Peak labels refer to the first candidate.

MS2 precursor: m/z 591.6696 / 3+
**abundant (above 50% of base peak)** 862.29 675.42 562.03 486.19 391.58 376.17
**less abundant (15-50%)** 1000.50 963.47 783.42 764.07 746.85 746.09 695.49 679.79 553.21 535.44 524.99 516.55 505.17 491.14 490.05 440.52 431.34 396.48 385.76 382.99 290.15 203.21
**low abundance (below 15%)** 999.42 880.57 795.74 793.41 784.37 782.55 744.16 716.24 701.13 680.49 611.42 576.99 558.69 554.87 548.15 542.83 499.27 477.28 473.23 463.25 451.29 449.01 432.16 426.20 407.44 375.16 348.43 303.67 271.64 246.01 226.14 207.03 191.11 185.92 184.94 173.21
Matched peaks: 376.17 = y1; 391.58 = b6-H3PO4²⁺; 473.23 = y2-H2O; 491.14 = y2; 499.27 = b3; 562.03 = y3; 675.42 = y4; 744.16 = y11²⁺; 793.41 = b5; 999.42 = a7; 1000.50 = b8-H3PO4
Peptide: (tmt)-GVLT(ph)LSFALADK(tmt)
Assignment confidence: near certain, 98%
Modifications: a TMT 6/10/11-plex tag on the N-terminus, phosphorylation on T4 and a TMT 6/10/11-plex tag on K12; Chemical formula: C73[13C]8H136N15[15N]2O24P; Monoisotopic mass: 1771.9891 Da; Mass error: -1.2 ppm; Share of listed intensity explained: 30%; From protein: Phosphopentomutase (PGM2, Q96G03); Position in protein: 301-312; Taxon: Homo sapiens; Neutral mass: 1771.987 Da; Residues whose order the peaks leave open: V2-L3, T4-L5, S6-A8

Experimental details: Sample origin: Homo sapiens. Sample details: material: liver biopsy; clinical group: chronic hepatitis C virus infection; treatment: before and after direct-acting antiviral therapy mixed in TMT plex. Tandem mass spectra were obtained on Orbitrap Fusion. Low-resolution MS/MS; allow 0.5 m/z on fragment masses.